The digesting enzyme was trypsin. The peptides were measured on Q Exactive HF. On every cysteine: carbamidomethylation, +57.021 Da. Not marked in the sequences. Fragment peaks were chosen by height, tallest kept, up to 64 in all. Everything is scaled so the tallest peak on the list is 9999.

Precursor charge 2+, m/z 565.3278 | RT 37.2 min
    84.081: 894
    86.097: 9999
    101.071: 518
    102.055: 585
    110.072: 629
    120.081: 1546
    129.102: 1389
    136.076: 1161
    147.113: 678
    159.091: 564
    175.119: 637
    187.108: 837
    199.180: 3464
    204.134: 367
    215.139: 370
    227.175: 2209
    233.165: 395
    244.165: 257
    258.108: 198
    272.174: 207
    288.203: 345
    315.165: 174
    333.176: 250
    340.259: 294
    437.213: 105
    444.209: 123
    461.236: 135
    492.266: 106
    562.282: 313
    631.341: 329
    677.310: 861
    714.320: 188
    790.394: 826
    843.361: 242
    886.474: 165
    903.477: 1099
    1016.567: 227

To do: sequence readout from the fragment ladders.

With m/z 565.3278 and charge 2+, the precursor has a neutral mass of 1128.641 Da.

The y series goes from the C-terminus, and its starting value is water plus a proton (19.018):
y1 147.113: +128.095 = K
y2 204.134: +57.021 = G
y3 333.176: +129.042 = E
y4 461.236: +128.060 = Q
y5 562.282: +101.046 = T
y6 677.310: +115.028 = D
y7 790.394: +113.084 = L/I
y8 903.477: +113.083 = L/I
y9 1016.567: +113.090 = L/I
How far from the last y ion to MH+? 113.08 = L/I

b series | from N-terminus | start H+ (1.007):
b2 227.175: +226.168 = possibly L/I + L/I
b3 340.259: +113.084 = L/I

Matched peptide: ILLIDTQEGK. Calculated mass: 1128.639 Da. The masses do not tell L from I, so that choice is not read from the ladders.

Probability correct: 99%
What each peak is:
84.081  Imm-K-NH3
86.097  Imm-L/I
101.071  Imm-Q
102.055  Imm-E
129.102  y1-H2O
147.113  y1
187.108  y2-NH3
199.180  a2
204.134  y2
227.175  b2
258.108  int(QE)
315.165  y3-H2O
333.176  y3
340.259  b3
444.209  y4-NH3
461.236  y4
562.282  y5
677.310  y6
790.394  y7
903.477  y8
1016.567  y9